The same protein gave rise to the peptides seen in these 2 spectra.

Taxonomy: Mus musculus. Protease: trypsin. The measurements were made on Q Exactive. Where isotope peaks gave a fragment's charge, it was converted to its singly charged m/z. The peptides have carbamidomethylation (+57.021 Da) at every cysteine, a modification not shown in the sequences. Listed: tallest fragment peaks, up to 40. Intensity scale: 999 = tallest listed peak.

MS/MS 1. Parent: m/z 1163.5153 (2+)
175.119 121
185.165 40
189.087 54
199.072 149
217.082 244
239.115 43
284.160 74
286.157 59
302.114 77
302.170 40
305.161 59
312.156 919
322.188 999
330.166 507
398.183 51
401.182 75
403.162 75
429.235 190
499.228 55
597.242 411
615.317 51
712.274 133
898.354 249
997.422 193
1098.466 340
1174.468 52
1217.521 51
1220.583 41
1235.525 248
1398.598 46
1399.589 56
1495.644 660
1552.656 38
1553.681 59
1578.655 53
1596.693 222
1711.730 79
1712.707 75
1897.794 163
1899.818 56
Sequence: DTLVWDTPYHTVWDCDFR
Confidence: confident
Interpreted peaks: 175.119 y1 | 322.188 y2 | 597.242 y4 | 712.274 y5 | 898.354 y6 | 997.422 y7 | 1098.466 y8 | 1235.525 y9 | 1398.598 y10 | 1495.644 y11 | 1596.693 y12 | 1711.730 y13 | 1897.794 y14 | 217.082 b2 | 330.166 b3 | 429.235 b4 | 615.317 b5 | 305.161 y2-NH3 | 1217.521 y9-H2O | 199.072 b2-H2O | 312.156 b3-H2O | 189.087 a2 | 302.170 a3 | 239.115 HT internal | 286.157 VW internal | 302.114 WD internal | 398.183 PYH internal | 401.182 VWD internal | 403.162 WDT internal | 499.228 TPYH internal

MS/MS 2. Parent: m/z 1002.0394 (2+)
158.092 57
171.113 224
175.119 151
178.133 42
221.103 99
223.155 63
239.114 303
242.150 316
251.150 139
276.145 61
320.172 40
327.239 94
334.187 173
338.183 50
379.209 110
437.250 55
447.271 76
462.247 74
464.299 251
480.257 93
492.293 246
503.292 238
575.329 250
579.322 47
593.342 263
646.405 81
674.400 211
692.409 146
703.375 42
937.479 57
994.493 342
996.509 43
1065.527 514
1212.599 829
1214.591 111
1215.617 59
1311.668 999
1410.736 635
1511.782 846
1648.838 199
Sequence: IGAIHTVVFAGFSAESLAGR
Confidence: confident
Interpreted peaks: 175.119 y1 | 503.292 y5 | 703.375 y7 | 937.479 y9 | 994.493 y10 | 1065.527 y11 | 1212.599 y12 | 1311.668 y13 | 1410.736 y14 | 1511.782 y15 | 1648.838 y16 | 171.113 b2 | 242.150 b3 | 492.293 b5 | 593.342 b6 | 692.409 b7 | 158.092 y1-NH3 | 575.329 b6-H2O | 674.400 b7-H2O | 464.299 a5 | 221.103 HT-H2O internal | 223.155 IH-CO internal | 239.114 HT internal | 251.150 IH internal | 320.172 HTV-H2O internal | 338.183 HTV internal | 379.209 GAIH internal | 437.250 HTVV internal

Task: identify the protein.
Acetyl-coenzyme A synthetase 2-like, mitochondrial (Acss1, Q99NB1).

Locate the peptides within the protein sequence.
DTLVWDTPYHTVWDCDFR (72-89), IGAIHTVVFAGFSAESLAGR (181-200).

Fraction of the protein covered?
38 of its 682 residues (6%).